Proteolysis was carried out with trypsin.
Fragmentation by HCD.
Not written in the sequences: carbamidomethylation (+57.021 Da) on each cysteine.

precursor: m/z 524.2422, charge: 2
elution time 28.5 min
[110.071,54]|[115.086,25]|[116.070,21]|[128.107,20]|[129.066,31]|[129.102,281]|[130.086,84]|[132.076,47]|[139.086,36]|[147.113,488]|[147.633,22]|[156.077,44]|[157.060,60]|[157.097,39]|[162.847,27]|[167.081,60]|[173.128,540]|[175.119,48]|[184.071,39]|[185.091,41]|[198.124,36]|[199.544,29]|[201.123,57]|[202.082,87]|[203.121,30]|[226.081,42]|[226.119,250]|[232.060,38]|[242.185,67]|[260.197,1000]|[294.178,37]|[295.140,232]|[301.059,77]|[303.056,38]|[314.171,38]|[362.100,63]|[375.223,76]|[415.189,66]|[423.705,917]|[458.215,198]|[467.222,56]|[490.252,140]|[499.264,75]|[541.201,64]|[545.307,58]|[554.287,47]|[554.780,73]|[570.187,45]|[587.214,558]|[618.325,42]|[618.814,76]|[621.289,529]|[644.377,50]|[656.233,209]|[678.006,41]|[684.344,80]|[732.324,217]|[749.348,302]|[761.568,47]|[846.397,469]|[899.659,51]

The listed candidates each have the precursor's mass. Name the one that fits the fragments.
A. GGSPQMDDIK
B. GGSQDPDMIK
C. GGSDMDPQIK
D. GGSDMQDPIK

Answer: A
Matching the b and y ions to the spectrum gives 10 for A, 6 for B, 6 for C and 6 for D.

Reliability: 99%
Explained peaks:
260.197	y2
423.705	y7 2+
587.214	int PQMDD
621.289	y5
147.113	y1
846.397	y7
749.348	y6
129.102	y1-H2O
226.119	int PQ
732.324	y6-NH3
656.233	b7-NH3
458.215	y8-H2O 2+
490.252	y4
202.082	b3
130.086	y1-NH3
375.223	y3
242.185	y2-H2O
415.189	y7-NH3 2+
541.201	b6-NH3
362.100	int MDD
167.081	int SP-H2O
467.222	y8 2+
185.091	int SP
184.071	b3-H2O
157.097	int SP-CO
198.124	int PQ-CO